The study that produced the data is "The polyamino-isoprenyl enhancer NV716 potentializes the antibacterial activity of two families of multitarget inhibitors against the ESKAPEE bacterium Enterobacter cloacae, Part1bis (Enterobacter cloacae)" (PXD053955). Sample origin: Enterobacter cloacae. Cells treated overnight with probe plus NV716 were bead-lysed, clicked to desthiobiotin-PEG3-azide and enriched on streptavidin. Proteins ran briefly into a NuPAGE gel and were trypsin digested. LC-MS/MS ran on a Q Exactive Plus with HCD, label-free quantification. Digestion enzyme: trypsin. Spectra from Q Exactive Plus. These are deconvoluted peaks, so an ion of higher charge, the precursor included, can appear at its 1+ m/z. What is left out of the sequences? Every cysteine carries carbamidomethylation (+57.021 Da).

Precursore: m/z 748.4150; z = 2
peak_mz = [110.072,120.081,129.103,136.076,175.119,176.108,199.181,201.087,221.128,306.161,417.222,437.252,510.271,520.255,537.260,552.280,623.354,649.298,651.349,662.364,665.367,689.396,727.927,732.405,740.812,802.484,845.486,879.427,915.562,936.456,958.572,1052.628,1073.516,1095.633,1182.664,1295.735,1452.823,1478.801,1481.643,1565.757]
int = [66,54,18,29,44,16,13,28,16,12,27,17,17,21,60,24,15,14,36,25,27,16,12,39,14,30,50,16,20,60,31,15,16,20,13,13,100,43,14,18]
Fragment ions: 175.119 (y_1 +R), 732.405 (y_6), 845.486 (y_7 +L), 958.572 (y_8 +L), 1095.633 (y_9 +H), 1182.664 (y_10 +S), 201.087 (b_2 +AE), 651.349 (b_6), 520.255 (b_5-H2O), 623.354 (a_6), 110.072 (imm H)
Ranked matches:
1. AELSHLLGEK[+43.0058]LSR [highly likely, 85%]
2. anything else [less likely, 15%]
PTMs: carbamylation on K10 | Elemental formula: C64H110N20O21 | Mass error: +0.0 ppm | Cleavages seen: 7 of 12 | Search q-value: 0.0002 | Measured neutral mass: 1494.815 Da